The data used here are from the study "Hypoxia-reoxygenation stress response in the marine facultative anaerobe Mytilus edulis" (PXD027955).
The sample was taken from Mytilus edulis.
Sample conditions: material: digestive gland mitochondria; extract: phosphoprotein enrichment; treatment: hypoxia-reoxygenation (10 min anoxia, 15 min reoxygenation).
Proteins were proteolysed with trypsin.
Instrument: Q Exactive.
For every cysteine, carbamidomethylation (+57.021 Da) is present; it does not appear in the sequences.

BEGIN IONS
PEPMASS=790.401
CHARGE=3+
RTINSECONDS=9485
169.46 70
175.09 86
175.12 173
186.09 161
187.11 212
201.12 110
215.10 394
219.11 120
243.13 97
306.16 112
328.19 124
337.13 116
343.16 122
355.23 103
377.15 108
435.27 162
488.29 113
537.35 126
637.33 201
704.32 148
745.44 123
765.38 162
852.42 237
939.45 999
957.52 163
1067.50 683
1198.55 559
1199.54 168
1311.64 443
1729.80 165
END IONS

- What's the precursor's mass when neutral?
  Mass (neutral) 2368.181 Da, computed as (m/z − 1.00728) × 3.

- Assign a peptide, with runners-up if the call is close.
  DVLFNDIIQLMQSSQSDFLR (0.99)

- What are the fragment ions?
  175.12 y1
187.11 a2
215.10 b2
328.19 b3
377.15 int(FND)
435.27 y3
637.33 y5
704.32 b6
852.42 y7
939.45 y8
1067.50 y9
1198.55 y10
1311.64 y11